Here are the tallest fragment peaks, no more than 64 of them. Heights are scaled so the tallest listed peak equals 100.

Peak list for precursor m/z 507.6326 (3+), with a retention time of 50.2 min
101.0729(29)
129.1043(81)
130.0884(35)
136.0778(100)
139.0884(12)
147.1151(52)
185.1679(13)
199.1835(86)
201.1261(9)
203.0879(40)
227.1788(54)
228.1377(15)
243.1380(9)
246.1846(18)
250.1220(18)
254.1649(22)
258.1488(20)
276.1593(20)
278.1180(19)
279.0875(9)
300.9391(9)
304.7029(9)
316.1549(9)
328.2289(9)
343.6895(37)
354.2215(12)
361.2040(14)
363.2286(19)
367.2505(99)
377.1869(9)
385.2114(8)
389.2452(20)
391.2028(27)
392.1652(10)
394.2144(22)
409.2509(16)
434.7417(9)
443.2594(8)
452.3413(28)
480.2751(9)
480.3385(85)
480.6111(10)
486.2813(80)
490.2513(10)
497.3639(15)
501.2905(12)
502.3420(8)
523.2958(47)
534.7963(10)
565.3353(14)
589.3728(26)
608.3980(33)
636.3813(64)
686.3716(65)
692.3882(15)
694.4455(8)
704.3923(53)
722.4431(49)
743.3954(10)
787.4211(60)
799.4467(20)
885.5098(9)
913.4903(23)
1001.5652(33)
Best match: RPLIQNYLNYVK - 99%
Modified residues: none; Theoretical neutral mass: 1519.8511 Da; Mass error: +16.3 ppm; Bonds covered: 10 of 11; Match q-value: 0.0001; Protein match: Peptidase U32 (yrrN, A0A1D2L7X8); Position in protein: 172-183; Taxon: Brochothrix thermosphacta; Order not shown by the fragments: R1-P2
Fragment assignments:
101.0729(29) imm(Q)
129.1043(81) y_1-H2O
130.0884(35) y_1-NH3
136.0778(100) imm(Y)
139.0884(12) unassigned
147.1151(52) y_1
185.1679(13) unassigned
199.1835(86) unassigned
201.1261(9) unassigned
203.0879(40) unassigned
227.1788(54) unassigned
228.1377(15) unassigned
243.1380(9) unassigned
246.1846(18) y_2
250.1220(18) unassigned
254.1649(22) b_2
258.1488(20) unassigned
276.1593(20) unassigned
278.1180(19) unassigned
279.0875(9) unassigned
300.9391(9) unassigned
304.7029(9) b_5++
316.1549(9) unassigned
328.2289(9) unassigned
343.6895(37) unassigned
354.2215(12) unassigned
361.2040(14) unassigned
363.2286(19) unassigned
367.2505(99) b_3
377.1869(9) internal NYV
385.2114(8) unassigned
389.2452(20) unassigned
391.2028(27) internal NYL
392.1652(10) unassigned
394.2144(22) unassigned
409.2509(16) y_3
434.7417(9) b_7-NH3++
443.2594(8) b_7++
452.3413(28) a_4
480.2751(9) unassigned
480.3385(85) b_4
480.6111(10) unassigned
486.2813(80) unassigned
490.2513(10) unassigned
497.3639(15) unassigned
501.2905(12) unassigned
502.3420(8) unassigned
523.2958(47) y_4
534.7963(10) unassigned
565.3353(14) unassigned
589.3728(26) unassigned
608.3980(33) b_5
636.3813(64) y_5
686.3716(65) unassigned
692.3882(15) unassigned
694.4455(8) a_6
704.3923(53) unassigned
722.4431(49) b_6
743.3954(10) unassigned
787.4211(60) unassigned
799.4467(20) y_6
885.5098(9) b_7
913.4903(23) y_7
1001.5652(33) unassigned

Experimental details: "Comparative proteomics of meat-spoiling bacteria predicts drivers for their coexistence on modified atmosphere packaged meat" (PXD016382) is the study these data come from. The sample: material: bacterial cells; medium: meat simulation medium; time: exponential growth phase. For digestion, trypsin was used. The fragmentation method was HCD, and the measurements were made on Q Exactive HF-X.